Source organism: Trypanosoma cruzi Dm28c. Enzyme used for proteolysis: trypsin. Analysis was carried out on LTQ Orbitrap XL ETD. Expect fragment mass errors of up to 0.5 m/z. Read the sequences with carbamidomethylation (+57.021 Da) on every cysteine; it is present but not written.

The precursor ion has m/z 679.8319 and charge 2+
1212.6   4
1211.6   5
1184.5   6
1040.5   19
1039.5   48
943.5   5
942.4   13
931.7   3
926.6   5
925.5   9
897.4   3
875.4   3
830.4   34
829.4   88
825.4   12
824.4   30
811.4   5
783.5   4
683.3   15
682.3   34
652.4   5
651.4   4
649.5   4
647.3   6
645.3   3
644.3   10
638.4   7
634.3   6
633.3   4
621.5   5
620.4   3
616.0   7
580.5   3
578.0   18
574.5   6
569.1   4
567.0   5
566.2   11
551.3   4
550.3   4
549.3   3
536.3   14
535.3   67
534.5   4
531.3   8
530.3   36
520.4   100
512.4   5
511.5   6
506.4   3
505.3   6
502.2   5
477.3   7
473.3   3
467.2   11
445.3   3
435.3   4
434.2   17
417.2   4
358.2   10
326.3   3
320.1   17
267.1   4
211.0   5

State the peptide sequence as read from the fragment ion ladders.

Converting the precursor at m/z 679.8319 (2+) to neutral mass gives 1357.649 Da.

The y ladder begins at 19.018 (water plus a proton) and is read from the C-terminus:
y 434.2: +415.2 = an open gap
y 535.3: +101.1 = T
y 682.3: +147.0 = F
y 829.4: +147.1 = F
y 942.4: +113.0 = L/I
y 1039.5: +97.1 = P
y 1211.6: +172.1 = a mass that would fit A + T, or D + G
Mass difference, last y ion to MH+: 147.1 = F

b series from the N-terminal end, starting value H+ (1.007):
b 320.1: +319.1 = a mass that would fit R + Y
b 530.3: +210.2 = a mass that would fit L/I + P
b 824.4: +294.1 = a mass that would fit F + F, or F + M(+15.99), or M + Y, or M(+15.99) + M(+15.99)
b 925.5: +101.1 = T
b 1184.5: +259.0 = a mass that would fit C(+57.02) + V, or K/Q + M
MH+ - H2O - last b ion: 156.1 = R

Putting the steps together: F<gap 172.1>PLFFT<gap 259.0>R. This is not a full sequence. L = Leu or Ile.

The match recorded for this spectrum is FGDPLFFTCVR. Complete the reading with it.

172.1 Da is GD, whose residues add up to 172.048.
259.0 Da is C[Carbamidomethyl]V, whose residues add up to 259.099.
Calculated mass 1357.649 Da; observed 1357.649 Da.

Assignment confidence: 99%
Peaks accounted for: 320.1 is b3 | 434.2 is y3 | 435.3 is y3 13C | 502.2 is a5 | 520.4 is y8++ | 530.3 is b5 | 531.3 is b5 13C | 535.3 is y4 | 536.3 is y4 13C | 578.0 is y9++ | 682.3 is y5 | 683.3 is y5 13C | 811.4 is y6-H2O | 824.4 is b7 | 825.4 is b7 13C | 829.4 is y6 | 830.4 is y6 13C | 925.5 is b8 | 926.6 is b8 13C | 942.4 is y7 | 943.5 is y7 13C | 1039.5 is y8 | 1040.5 is y8 13C | 1184.5 is b10 | 1211.6 is y10 | 1212.6 is y10 13C